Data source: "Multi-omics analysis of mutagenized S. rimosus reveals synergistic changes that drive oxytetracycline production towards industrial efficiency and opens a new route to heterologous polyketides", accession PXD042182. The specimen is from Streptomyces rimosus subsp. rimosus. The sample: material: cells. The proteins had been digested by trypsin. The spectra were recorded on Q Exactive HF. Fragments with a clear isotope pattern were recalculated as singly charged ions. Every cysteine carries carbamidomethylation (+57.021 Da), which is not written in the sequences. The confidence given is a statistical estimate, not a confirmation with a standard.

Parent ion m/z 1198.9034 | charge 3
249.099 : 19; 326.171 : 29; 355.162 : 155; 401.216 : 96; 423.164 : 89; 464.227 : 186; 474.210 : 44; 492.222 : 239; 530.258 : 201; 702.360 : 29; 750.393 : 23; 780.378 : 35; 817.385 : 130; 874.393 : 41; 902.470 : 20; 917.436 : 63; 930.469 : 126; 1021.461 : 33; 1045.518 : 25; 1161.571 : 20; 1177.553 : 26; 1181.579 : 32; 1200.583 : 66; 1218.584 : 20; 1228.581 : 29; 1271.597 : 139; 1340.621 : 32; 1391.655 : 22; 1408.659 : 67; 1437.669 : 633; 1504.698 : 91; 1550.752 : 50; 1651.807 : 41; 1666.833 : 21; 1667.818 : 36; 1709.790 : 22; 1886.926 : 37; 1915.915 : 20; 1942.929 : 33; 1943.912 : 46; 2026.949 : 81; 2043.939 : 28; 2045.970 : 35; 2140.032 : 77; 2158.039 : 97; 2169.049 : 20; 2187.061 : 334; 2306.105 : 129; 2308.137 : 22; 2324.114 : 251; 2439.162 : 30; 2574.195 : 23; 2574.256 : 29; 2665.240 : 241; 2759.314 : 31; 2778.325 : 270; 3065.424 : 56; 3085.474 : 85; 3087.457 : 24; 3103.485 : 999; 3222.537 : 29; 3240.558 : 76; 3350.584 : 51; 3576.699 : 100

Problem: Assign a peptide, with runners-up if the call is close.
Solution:
- PEQHPLDLPEDHPFGPHTLPYGVFGTADEPER (0.99)

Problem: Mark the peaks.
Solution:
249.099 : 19 unassigned; 326.171 : 29 internal PLD; 355.162 : 155 b3; 401.216 : 96 y3; 423.164 : 89 unassigned; 464.227 : 186 a4; 474.210 : 44 b4-H2O; 492.222 : 239 b4; 530.258 : 201 y4; 702.360 : 29 b6; 750.393 : 23 unassigned; 780.378 : 35 unassigned; 817.385 : 130 b7; 874.393 : 41 y8; 902.470 : 20 a8; 917.436 : 63 unassigned; 930.469 : 126 b8; 1021.461 : 33 y9; 1045.518 : 25 y19(2+); 1161.571 : 20 unassigned; 1177.553 : 26 y11; 1181.579 : 32 unassigned; 1200.583 : 66 b21-H2O(2+); 1218.584 : 20 unassigned; 1228.581 : 29 unassigned; 1271.597 : 139 b11; 1340.621 : 32 y12; 1391.655 : 22 unassigned; 1408.659 : 67 b12; 1437.669 : 633 y13; 1504.698 : 91 unassigned; 1550.752 : 50 y14; 1651.807 : 41 y15; 1666.833 : 21 unassigned; 1667.818 : 36 unassigned; 1709.790 : 22 b15; 1886.926 : 37 unassigned; 1915.915 : 20 a17; 1942.929 : 33 y18; 1943.912 : 46 b17; 2026.949 : 81 b18-H2O; 2043.939 : 28 unassigned; 2045.970 : 35 unassigned; 2140.032 : 77 b19-H2O; 2158.039 : 97 b19; 2169.049 : 20 y20-H2O; 2187.061 : 334 y20; 2306.105 : 129 y21-H2O; 2308.137 : 22 unassigned; 2324.114 : 251 y21; 2439.162 : 30 y22; 2574.195 : 23 unassigned; 2574.256 : 29 b23; 2665.240 : 241 y24; 2759.314 : 31 unassigned; 2778.325 : 270 b25; 3065.424 : 56 b28; 3085.474 : 85 y28-H2O; 3087.457 : 24 unassigned; 3103.485 : 999 y28; 3222.537 : 29 y29-H2O; 3240.558 : 76 y29; 3350.584 : 51 y30-H2O; 3576.699 : 100 unassigned